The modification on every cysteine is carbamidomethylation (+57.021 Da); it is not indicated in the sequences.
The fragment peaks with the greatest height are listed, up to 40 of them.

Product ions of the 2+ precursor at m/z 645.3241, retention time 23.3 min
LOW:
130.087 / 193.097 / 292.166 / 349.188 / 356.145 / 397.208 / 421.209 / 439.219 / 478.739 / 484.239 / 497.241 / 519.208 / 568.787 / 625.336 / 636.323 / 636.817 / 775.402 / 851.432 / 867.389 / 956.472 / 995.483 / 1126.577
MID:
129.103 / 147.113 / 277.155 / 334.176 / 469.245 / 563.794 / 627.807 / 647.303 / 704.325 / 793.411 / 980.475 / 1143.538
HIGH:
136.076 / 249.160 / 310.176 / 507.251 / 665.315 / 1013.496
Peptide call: YIGYKPEEYK - confident
Modified residues: none
Intensity explained: 96%
Peak annotations: y1 (147.113) | y2 (310.176) | y3 (439.219) | y5 (665.315) | y6 (793.411) | y6++ (397.208) | y7 (956.472) | y7++ (478.739) | y8 (1013.496) | y8++ (507.251) | y9 (1126.577) | y9++ (563.794) | b2 (277.155) | b3 (334.176) | b4 (497.241) | b5 (625.336) | b7 (851.432) | b8 (980.475) | b9 (1143.538) | y1-H2O (129.103) | y1-NH3 (130.087) | y2-H2O (292.166) | y3-H2O (421.209) | y5-H2O (647.303) | y6-H2O (775.402) | y8-H2O (995.483) | a2 (249.160) | a4 (469.245) | prec-H2O++ (636.323) | prec-NH3++ (636.817) | internal-GYK (349.188) | internal-PEE (356.145) | internal-KPEE (484.239) | internal-PEEY (519.208) | Imm-Y (136.076)

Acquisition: Recorded for this sample: run type: standard. The experiment used HCD for fragmentation. No biological sample was used; the peptides were synthesised.